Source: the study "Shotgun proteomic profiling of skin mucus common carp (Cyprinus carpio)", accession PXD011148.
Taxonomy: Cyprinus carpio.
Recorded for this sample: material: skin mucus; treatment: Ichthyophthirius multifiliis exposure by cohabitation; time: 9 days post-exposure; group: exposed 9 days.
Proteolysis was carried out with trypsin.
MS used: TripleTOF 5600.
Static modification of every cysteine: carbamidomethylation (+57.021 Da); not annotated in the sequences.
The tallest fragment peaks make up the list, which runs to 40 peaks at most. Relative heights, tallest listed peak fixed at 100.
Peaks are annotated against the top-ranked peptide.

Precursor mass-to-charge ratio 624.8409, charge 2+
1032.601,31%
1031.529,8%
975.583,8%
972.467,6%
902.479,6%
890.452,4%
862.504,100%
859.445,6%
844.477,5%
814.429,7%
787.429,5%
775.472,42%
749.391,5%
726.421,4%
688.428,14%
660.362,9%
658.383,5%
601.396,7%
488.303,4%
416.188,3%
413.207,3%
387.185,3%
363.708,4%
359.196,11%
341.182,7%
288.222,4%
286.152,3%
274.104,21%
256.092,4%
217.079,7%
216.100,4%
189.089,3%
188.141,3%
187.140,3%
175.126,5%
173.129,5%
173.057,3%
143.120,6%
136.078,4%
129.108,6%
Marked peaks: 601.396 [y(5)], 688.428 [y(6)], 775.472 [y(7)], 862.504 [y(8)], 975.583 [y(9)], 488.303 [y(9)++], 1032.601 [y(10)], 217.079 [b(2)], 274.104 [b(3)], 387.185 [b(4)], 844.477 [y(8)-H2O], 256.092 [b(3)-H2O], 189.089 [a(2)], 173.057 [internal-DG]
First choice: TDGLSSSTLVLR
Confidence: confident, 99%
Could also be: none
PTMs: none
Chemical formula: C52H93N15O20
Calculated monoisotopic mass: 1247.6721 Da
Precursor mass error: -3.9 ppm
Bond coverage: 6 of 11
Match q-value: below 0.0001
Order not fixed by the main ion series: T1-D2, T8-R12